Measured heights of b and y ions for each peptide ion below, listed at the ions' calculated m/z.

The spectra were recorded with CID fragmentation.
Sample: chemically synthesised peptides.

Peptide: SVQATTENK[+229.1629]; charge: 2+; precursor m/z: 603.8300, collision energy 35
187.108	3	b2+
315.166	20	b3+
376.276	41	y1+
386.203	27	b4+
411.232	2	y5++
487.251	41	b5+
490.319	100	y2+
510.780	80	y7++
560.314	15	y8++
588.299	22	b6+
619.361	53	y3+
717.341	31	b7+
720.409	75	y4+
821.457	51	y5+
831.384	17	b8+
892.494	46	y6+
1020.552	2	y7+

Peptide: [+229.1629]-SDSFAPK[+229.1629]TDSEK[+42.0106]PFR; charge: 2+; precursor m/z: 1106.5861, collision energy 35
419.240	6	y3+
432.229	18	b2+
519.261	5	b3+
589.346	25	y4+
666.330	18	b4+
704.380	5	b9++
718.388	2	y5+
737.367	24	b5+
738.406	32	y10++
773.925	13	y11++
805.420	100	y6+
812.417	4	b11++
834.419	1	b6+
847.459	3	y12++
890.975	99	y13++
897.470	7	b12++
920.447	6	y7+
948.489	5	y14++
1019.530	8	b14++
1021.495	9	y8+
1191.677	5	b7+
1292.725	3	b8+
1378.753	3	y9+
1407.752	71	b9+
1475.806	39	y10+
1494.784	2	b10+
1546.843	10	y11+
1623.827	14	b11+
1693.911	2	y12+
1780.943	17	y13+
1793.932	5	b12+
1895.970	1	y14+

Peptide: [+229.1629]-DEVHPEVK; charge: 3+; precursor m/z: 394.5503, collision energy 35
147.113	6	y1+
188.116	2	y3++
236.642	5	y4++
246.181	27	y2+
305.171	7	y5++
345.197	8	b1+
354.706	38	y6++
355.687	29	b4++
375.224	13	y3+
404.214	3	b5++
419.227	3	y7++
468.735	100	b6++
472.277	51	y4+
474.240	41	b2+
518.269	25	b7++
573.308	32	b3+
609.336	2	y5+
710.367	12	b4+

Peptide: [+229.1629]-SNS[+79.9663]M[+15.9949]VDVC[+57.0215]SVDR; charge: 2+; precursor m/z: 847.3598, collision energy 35
290.146	2	y2+
317.202	3	b1+
389.214	2	y3+
431.245	6	b2+
476.246	7	y4+
598.244	1	b3+
632.241	1	y10++
636.277	21	y5+
689.262	1	y11++
735.345	100	y6+
745.279	3	b4+
850.372	3	y7+
949.441	7	y8+
959.374	39	b6+
1058.443	10	b7+
1096.476	20	y9+
1218.473	3	b8+
1263.474	3	y10+
1377.517	2	y11+
1404.574	2	b10+
1519.601	17	b11+

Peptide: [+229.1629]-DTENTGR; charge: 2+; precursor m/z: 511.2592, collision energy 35
175.119	14	y1+
232.140	4	y2+
333.188	8	y3+
345.197	69	b1+
446.245	20	b2+
447.231	70	y4+
575.287	73	b3+
576.274	24	y5+
677.321	100	y6+
689.330	43	b4+
790.378	32	b5+
847.399	45	b6+

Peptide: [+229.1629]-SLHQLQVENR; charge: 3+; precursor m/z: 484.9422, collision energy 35
175.119	6	y1+
284.176	11	b3++
289.162	20	y2+
317.202	3	b1+
323.169	1	y5++
348.206	100	b4++
379.711	4	y6++
404.748	45	b5++
418.204	15	y3+
430.286	16	b2+
443.741	8	y7++
468.777	50	b6++
512.270	4	y8++
517.273	29	y4+
518.311	19	b7++
567.345	45	b3+
568.812	12	y9++
582.832	27	b8++
639.854	5	b9++
645.331	39	y5+
695.404	4	b4+
758.416	27	y6+
808.488	2	b5+
886.474	3	y7+